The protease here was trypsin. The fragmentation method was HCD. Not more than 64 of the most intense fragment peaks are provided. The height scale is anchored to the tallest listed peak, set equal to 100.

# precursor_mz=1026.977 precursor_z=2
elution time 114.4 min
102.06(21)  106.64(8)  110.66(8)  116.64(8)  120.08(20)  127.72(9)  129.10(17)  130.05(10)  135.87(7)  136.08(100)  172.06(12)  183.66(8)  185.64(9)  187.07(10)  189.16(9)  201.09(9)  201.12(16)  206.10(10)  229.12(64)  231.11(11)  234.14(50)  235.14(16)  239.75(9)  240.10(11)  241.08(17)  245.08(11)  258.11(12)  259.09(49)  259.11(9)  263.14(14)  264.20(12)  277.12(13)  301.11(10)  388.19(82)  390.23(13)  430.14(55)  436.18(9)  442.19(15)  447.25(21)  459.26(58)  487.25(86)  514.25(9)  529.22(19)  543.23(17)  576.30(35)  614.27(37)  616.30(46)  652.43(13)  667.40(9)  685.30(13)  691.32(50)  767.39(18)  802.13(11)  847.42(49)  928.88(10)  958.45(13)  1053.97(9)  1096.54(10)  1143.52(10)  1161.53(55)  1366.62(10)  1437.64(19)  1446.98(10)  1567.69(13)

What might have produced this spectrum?
(pyro)-QLYVEFEGEQGVDEGGVSK [99%]

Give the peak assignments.
immonium E 102.06 | immonium F 120.08 | y1-18 129.10 | immonium Y 136.08 | EG internal 187.07 | VE-28 internal 201.12 | VE internal 229.12 | y2 234.14 | YV-28 internal 235.14 | EQ-18 internal 240.10 | DE internal 245.08 | EQ internal 258.11 | EF-18 internal 259.11 | YV internal 263.14 | EF internal 277.12 | b3 388.19 | y4 390.23 | y5 447.25 | a4 459.26 | b4 487.25 | y6 576.30 | b5 616.30 | y7 691.32 | y9 847.42 | y10-17 958.45 | y12-18 1143.52 | y12 1161.53 | y14 1437.64